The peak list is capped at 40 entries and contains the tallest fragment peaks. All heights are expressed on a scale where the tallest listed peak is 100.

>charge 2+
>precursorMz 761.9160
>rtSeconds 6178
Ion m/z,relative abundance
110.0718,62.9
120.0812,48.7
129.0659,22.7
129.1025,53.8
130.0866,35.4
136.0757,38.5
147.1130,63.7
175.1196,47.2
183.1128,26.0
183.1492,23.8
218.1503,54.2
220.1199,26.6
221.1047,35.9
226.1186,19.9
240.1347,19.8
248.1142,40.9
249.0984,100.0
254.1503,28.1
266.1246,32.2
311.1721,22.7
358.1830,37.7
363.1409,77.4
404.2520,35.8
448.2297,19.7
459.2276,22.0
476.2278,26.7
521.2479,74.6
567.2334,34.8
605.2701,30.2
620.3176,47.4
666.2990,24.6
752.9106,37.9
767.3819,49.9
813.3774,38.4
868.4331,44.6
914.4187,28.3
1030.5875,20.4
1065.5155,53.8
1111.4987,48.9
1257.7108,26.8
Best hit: QHNLELEAALSVAK
Posterior probability: 0.90
Modified residues: none
Calculated monoisotopic mass: 1521.8151 Da
Matched intensity: 46%
Protein match: Ribosome-binding protein 1 (tcc-1, Q9GRZ9)
Residues: 371-384
Protein's organism: Caenorhabditis elegans
Order taken from the database: Q1-H2, N3-L4, E5-L10, S11-V12
Explained peaks: [(249.0984, "b2-NH3"), (363.1409, "b3-NH3"), (147.1130, "y1"), (110.0718, "imm(H)"), (218.1503, "y2"), (129.1025, "y1-H2O"), (248.1142, "b2-H2O"), (752.9106, "parent-H2O^2"), (404.2520, "y4"), (130.0866, "y1-NH3"), (266.1246, "b2"), (605.2701, "b5-NH3"), (1257.7108, "y12"), (476.2278, "b4-NH3"), (459.2276, "b8-H2O^2"), (1030.5875, "y10")]

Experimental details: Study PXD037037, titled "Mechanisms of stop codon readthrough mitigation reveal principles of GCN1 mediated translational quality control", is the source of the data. Species listed for the study: Caenorhabditis elegans and Homo sapiens. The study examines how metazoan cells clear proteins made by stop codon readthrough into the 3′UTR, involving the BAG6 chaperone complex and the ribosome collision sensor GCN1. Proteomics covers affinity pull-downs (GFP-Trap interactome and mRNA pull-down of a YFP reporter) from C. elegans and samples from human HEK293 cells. The protease here was trypsin. Spectra were recorded on Q Exactive HF using HCD fragmentation.